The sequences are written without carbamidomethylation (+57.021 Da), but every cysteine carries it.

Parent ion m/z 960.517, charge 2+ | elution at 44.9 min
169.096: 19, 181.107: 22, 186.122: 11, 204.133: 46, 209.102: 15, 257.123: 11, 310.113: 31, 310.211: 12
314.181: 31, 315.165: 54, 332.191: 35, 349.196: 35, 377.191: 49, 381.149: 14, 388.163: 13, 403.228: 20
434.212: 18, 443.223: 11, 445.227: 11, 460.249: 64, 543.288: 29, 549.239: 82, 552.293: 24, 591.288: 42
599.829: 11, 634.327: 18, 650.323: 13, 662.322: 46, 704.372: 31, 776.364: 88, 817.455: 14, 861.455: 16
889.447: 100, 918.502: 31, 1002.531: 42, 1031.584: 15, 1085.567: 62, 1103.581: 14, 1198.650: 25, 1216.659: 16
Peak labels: 204.133 (y2), 332.191 (y3), 403.228 (y4), 460.249 (y5), 591.288 (y6), 704.372 (y7), 817.455 (y8), 918.502 (y9), 1031.584 (y10), 169.096 (b2), 377.191 (b4), 434.212 (b5), 549.239 (b6), 662.322 (b7), 776.364 (b8), 889.447 (b9), 445.227 (b9++), 1002.531 (b10), 1103.581 (b11), 552.293 (b11++), 1216.659 (b12), 186.122 (y2-H2O), 314.181 (y3-H2O), 315.165 (y3-NH3), 443.223 (y5-NH3), 1085.567 (b11-H2O), 543.288 (b11-H2O++), 1198.650 (b12-H2O), 599.829 (b12-H2O++), 349.196 (a4), 634.327 (a7), 861.455 (a9), 181.107 (internal AH-CO), 209.102 (internal AH), 257.123 (internal GAQ), 310.113 (internal HGD), 381.149 (internal AHGD), 388.163 (internal MGAQ)
Matches:
#1 [+26.0157]-AAAHGDINLITLLMGAQGK [0.85]
Mods: an acetaldehyde adduct on the N-terminus
Theoretical neutral mass: 1919.0299 Da
Cleavages seen: 15 of 18
From protein: 2OG-Fe(II) oxygenase (Fjoh_2839, A5FG14)
Species: Flavobacterium johnsoniae
Precursor neutral mass: 1919.019 Da
Stretches of unproven order: A1-A2, A3-H4, G18-K19

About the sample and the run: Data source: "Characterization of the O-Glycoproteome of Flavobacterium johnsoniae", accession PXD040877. Sample origin: Flavobacterium johnsoniae UW101. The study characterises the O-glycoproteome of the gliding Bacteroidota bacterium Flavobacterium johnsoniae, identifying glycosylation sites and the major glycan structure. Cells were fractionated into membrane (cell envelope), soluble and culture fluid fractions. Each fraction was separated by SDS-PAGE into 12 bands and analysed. The proteins were cleaved with trypsin. Mass spectrometer used: Orbitrap Fusion Lumos.